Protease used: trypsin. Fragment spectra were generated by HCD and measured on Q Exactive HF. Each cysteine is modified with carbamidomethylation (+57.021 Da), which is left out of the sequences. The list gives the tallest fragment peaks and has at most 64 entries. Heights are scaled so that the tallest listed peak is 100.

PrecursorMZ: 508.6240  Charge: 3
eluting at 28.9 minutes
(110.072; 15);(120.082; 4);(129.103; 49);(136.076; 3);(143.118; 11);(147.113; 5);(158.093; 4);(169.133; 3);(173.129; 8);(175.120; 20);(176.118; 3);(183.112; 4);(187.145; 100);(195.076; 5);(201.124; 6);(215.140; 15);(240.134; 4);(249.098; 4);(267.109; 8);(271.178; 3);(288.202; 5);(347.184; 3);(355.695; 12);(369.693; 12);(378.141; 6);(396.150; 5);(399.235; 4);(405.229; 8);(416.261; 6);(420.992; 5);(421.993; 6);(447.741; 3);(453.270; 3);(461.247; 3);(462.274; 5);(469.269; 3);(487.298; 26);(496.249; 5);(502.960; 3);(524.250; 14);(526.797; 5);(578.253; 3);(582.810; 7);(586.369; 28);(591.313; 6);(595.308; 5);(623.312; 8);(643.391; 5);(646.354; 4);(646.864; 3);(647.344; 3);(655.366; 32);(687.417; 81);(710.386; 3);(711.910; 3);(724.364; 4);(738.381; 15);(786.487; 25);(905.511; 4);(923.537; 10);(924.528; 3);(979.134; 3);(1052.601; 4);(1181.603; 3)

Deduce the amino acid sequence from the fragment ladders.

Neutral mass 1522.850 Da (precursor m/z 508.6240, 3+).

y series, read from the C-terminus, beginning at water plus a proton (19.018):
y1 175.120: +156.102 = R
y2 288.202: +113.082 = L/I
y3 416.261: +128.059 = Q
y4 487.298: +71.037 = A
y5 586.369: +99.071 = V
y6 687.417: +101.048 = T
y7 786.487: +99.070 = V
y8 923.537: +137.050 = H
Taking the last y ion from MH+ leaves 600.32 = a stretch of undetermined residues

b series, read from the N-terminus, starting from a proton (1.007):
b2 215.140: +214.133 = a gap that may be L/I + T (this step gives no order)
b 738.381: +523.241 = a stretch of undetermined residues

Joining the ladders at b 215.140 and y 923.537: 386.19 = a stretch of undetermined residues

These singly charged ions give only part of the sequence: <gap 214.133><gap 386.19>HVTVAQLR. Mass does not tell L from I, so L stands for either.

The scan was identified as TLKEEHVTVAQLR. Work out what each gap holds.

214.133 = TL (calculated 214.132)
386.19 = KEE (calculated 386.180)
Peptide mass: 1522.847 Da (calculated).

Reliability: 99%
Fragment annotation: 110.072 is immonium H | 158.093 is y1-NH3 | 173.129 is internal-VT-CO | 175.120 is y1 | 183.112 is internal-VT-H2O | 187.145 is a2 | 201.124 is internal-VT | 215.140 is b2 | 249.098 is internal-EH-H2O | 267.109 is internal-EH | 271.178 is y2-NH3 | 288.202 is y2 | 369.693 is b6^2 | 378.141 is internal-EEH-H2O | 396.150 is internal-EEH | 399.235 is y3-NH3 | 416.261 is y3 | 453.270 is y8-H2O^2 | 462.274 is y8^2 | 487.298 is y4 | 524.250 is internal-KEEH | 526.797 is y9^2 | 582.810 is y10-NH3^2 | 586.369 is y5 | 591.313 is y10^2 | 646.354 is y11-H2O^2 | 655.366 is y11^2 | 687.417 is y6 | 710.386 is a6 | 711.910 is y12^2 | 738.381 is b6 | 786.487 is y7 | 923.537 is y8 | 1052.601 is y9